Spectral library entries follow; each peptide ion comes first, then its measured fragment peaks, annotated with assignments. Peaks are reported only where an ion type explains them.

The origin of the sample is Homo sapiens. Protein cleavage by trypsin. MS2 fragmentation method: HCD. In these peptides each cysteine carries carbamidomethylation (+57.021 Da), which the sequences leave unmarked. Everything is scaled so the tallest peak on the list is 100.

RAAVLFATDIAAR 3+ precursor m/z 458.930
120.081(100) [imm. F]
145.097(3) [int AT-28]
155.082(3) [int AT-18]
158.093(3) [y(1)-17]
173.093(3) [int AT]
175.119(14) [y(1)]
189.088(3) [int TD-28]
201.124(5) [int DI-28]
217.082(5) [int TD]
229.118(3) [int DI]
233.165(17) [int LF-28]
246.156(6) [y(2)]
261.161(4) [int LF]
299.183(4) [b(3)]
300.170(16) [y(3)-17]
317.194(21) [y(3)]
370.256(8) [a(4)]
398.252(28) [b(4)]
430.278(28) [y(4)]
483.341(17) [a(5)]
511.336(56) [b(5)]
545.305(23) [y(5)]
630.410(13) [a(6)]
646.353(24) [y(6)]
658.405(25) [b(6)]
699.378(9) [y(7)-18]
701.449(6) [a(7)]
717.393(16) [y(7)]
729.447(10) [b(7)]
846.450(6) [y(8)-18]
864.459(5) [y(8)]
945.519(4) [b(9)]
Conf.: good, 90%

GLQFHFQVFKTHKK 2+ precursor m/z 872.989
110.072(83) [imm. H]
129.103(88) [y(1)-18]
143.119(51) [a(2)]
171.114(57) [b(2)]
239.115(60) [int TH]
242.151(23) [int LQ]
257.141(31) [int FH-28]
257.198(22) [y(2)-18]
266.163(97) [int HK]
275.209(45) [y(2)]
276.136(29) [int QF]
285.136(100) [int FH]
299.173(95) [b(3)]
367.213(43) [int KTH]
412.270(64) [y(3)]
413.196(24) [int QFH]
432.204(21) [int FHF]
446.243(25) [b(4)]
495.308(38) [y(4)-18]
512.262(20) [int HFQV]
513.322(65) [y(4)]
555.306(81) [a(5)]
583.304(92) [b(5)]
641.410(27) [y(5)]
650.369(27) [y(10)(2+)]
650.874(35) [y(10)(2+) iso1]
730.369(86) [b(6)]
788.485(59) [y(6)]
799.939(48) [b(13)(2+)]
800.437(61) [b(13)(2+) iso1]
858.433(55) [b(7)]
863.989(20) [parent-18(2+)]
864.483(25) [parent-17(2+)]
869.523(20) [y(7)-18]
887.549(29) [y(7)]
957.493(61) [b(8)]
998.593(45) [y(8)-17]
1015.608(28) [y(8)]
1104.573(26) [b(9)]
1145.653(20) [y(9)-17]
1162.678(98) [y(9)]
1299.734(44) [y(10)]
1300.741(50) [y(10) iso1]
1446.803(22) [y(11)]
Conf.: firm, 99%

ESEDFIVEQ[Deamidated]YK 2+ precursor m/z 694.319
120.081(51) [imm. F]
129.103(36) [y(1)-18]
130.087(15) [y(1)-17]
136.076(33) [imm. Y]
147.113(32) [y(1)]
189.087(31) [a(2)]
199.072(58) [b(2)-18]
213.160(8) [int IV]
217.082(28) [b(2)]
227.066(9) [int ED-18]
229.118(13) [int VE]
235.107(12) [int DF-28]
245.077(25) [int ED]
259.093(8) [int EQ[Deamidated]]
261.160(8) [int FI]
263.103(9) [int DF]
310.177(58) [y(2)]
328.113(29) [b(3)-18]
332.109(12) [int SED]
358.160(21) [int VEQ[Deamidated]]
376.189(8) [int DFI]
392.146(6) [int EDF]
421.209(20) [y(3)-18]
439.218(19) [y(3)]
443.142(84) [b(4)-18]
471.247(7) [int IVEQ[Deamidated]]
550.253(17) [y(4)-18]
568.262(53) [y(4)]
590.210(20) [b(5)-18]
667.328(100) [y(5)]
703.297(6) [b(6)-18]
780.415(61) [y(6)]
927.485(31) [y(7)]
1042.511(28) [y(8)]
1171.560(13) [y(9)]
Conf.: firm, 99%